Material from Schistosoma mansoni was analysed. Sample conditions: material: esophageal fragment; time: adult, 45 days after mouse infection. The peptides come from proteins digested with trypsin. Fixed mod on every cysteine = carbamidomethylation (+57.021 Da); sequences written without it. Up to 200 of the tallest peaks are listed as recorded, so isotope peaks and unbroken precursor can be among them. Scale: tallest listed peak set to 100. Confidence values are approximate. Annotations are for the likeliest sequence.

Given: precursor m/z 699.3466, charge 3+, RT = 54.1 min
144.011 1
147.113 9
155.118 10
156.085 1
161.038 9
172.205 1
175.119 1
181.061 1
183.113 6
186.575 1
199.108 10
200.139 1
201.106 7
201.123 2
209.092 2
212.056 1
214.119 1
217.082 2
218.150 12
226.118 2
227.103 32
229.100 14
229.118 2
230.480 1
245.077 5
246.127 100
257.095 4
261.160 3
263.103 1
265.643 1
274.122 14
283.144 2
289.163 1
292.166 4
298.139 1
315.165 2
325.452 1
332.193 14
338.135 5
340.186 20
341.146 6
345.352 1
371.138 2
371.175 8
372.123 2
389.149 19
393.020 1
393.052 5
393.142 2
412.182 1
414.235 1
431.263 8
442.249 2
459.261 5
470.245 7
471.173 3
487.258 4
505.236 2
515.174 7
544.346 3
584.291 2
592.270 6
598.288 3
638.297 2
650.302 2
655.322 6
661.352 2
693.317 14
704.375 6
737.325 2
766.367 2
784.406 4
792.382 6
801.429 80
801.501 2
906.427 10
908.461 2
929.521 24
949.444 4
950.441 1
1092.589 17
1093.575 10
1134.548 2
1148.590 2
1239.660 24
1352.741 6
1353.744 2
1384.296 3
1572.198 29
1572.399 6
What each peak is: {"147.113": "y1", "199.108": "int. EP-CO", "200.139": "y2-H2O", "201.123": "y2-NH3", "209.092": "int. EP-H2O", "214.119": "int. VN", "217.082": "int. DE-CO", "218.150": "y2", "227.103": "int. EP", "229.118": "int. LD", "245.077": "int. DE", "246.127": "a2", "261.160": "int. LF", "274.122": "b2", "292.166": "int. YK", "315.165": "y3-NH3", "332.193": "y3", "340.186": "int. PEL", "371.138": "b3-H2O", "371.175": "int. PCI", "389.149": "b3", "414.235": "y4-NH3", "431.263": "y4", "470.245": "int. PCIV", "471.173": "int. DEPE", "487.258": "int. PELF", "544.346": "y5", "584.291": "int. PCIVN", "655.322": "int. PCIVNA", "704.375": "y6", "784.406": "y7-NH3", "801.429": "y7", "929.521": "y8", "1092.589": "y9", "1239.660": "y10", "1352.741": "y11", "1353.744": "y11 iso1"}
Ranking:
* CLDEPELFYKPCIVNAK | 99%
PTMs: only the fixed ones; Elemental formula: C94H146N22O28S2; Calculated monoisotopic mass: 2095.0118 Da; Precursor mass error: +2.9 ppm; Backbone bonds with an ion: 13 of 16; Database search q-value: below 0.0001; Protein: Protein quiver (G4VKC4); Position in protein: 65-81; Order not shown by the fragments: C1-L2, E4-E6
Further peaks fit a co-eluting peptide: FDAQGFAPQDINVTSSENR (3+), giving y1 175.119, b2 263.103, y2 289.163, y4 505.236, y5 592.270, y6 693.317, b7 737.325, y7 792.382, y8 906.427